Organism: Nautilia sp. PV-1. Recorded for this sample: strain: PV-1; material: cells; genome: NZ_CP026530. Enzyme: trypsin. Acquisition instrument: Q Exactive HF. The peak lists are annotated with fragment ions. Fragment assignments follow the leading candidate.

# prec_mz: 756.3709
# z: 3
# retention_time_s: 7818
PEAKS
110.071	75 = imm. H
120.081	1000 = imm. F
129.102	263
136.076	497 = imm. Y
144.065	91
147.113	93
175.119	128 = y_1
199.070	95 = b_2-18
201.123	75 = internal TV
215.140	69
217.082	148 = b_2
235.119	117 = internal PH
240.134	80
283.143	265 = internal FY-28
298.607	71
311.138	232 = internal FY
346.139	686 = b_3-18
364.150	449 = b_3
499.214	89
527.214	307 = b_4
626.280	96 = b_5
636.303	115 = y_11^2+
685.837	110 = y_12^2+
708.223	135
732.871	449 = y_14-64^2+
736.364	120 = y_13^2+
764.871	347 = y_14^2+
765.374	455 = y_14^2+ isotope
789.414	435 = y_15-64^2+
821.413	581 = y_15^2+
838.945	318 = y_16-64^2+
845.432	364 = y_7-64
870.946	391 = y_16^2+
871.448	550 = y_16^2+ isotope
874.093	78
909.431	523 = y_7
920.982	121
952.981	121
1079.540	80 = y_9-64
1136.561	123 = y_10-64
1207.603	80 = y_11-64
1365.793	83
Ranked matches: {"DTFYVIGTVAGPHPYPM[Oxidation]MVR": "55%", "DTFYVIGTVAGPHPYPMM[Oxidation]VR": "45%"}
Same sequence; the site is what is uncertain.